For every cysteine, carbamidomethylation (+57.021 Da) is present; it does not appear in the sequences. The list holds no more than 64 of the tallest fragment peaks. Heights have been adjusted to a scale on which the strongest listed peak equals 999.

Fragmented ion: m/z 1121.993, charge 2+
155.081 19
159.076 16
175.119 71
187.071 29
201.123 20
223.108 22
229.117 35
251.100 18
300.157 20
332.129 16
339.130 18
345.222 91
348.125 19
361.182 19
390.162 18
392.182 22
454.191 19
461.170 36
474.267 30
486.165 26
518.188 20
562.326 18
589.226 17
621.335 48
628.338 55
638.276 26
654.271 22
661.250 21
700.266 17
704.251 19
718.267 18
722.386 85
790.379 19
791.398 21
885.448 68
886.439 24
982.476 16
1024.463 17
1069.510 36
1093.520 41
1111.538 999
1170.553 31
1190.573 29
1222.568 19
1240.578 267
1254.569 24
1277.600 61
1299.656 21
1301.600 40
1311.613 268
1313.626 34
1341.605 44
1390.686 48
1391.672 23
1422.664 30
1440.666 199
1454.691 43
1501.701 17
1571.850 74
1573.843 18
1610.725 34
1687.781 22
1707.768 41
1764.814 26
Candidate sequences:
#1 DALDGPSM(+15.99)EAEPEYTFEGLR: near certain, 99%
PTMs: oxidation on M8; Elemental formula: C96H143N23O37S
Matched peaks:
- y9+, 1111.538
- y11+, 1311.613
- y10+, 1240.578
- y12+, 1440.666
- y3+, 345.222
- y6+, 722.386
- y1+, 175.119
- y7+, 885.448
- y5+, 621.335
- y9-H2O+, 1093.520
- int(PSM(+15.99)E), 461.170
- int(LD), 229.117
- y14-CH4SO+, 1610.725
- y12-H2O+, 1422.664
- y4+, 474.267
- b2+, 187.071
- b7-H2O+, 638.276
- y16-CH4SO+, 1764.814
- int(PSM(+15.99)EAE), 661.250
- int(LD-CO), 201.123
- b3+, 300.157
- int(GP), 155.081
- int(M(+15.99)EA), 348.125
- y10-H2O+, 1222.568
- b5-H2O+, 454.191
- int(PSM(+15.99)), 332.129
- a2+, 159.076

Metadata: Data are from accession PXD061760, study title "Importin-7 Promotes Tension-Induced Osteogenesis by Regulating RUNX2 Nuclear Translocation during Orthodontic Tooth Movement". Species sampled: Rattus norvegicus. Proteolysis was carried out with trypsin. MS/MS acquired on Q Exactive. Where isotope peaks gave a fragment's charge, it was converted to its singly charged m/z.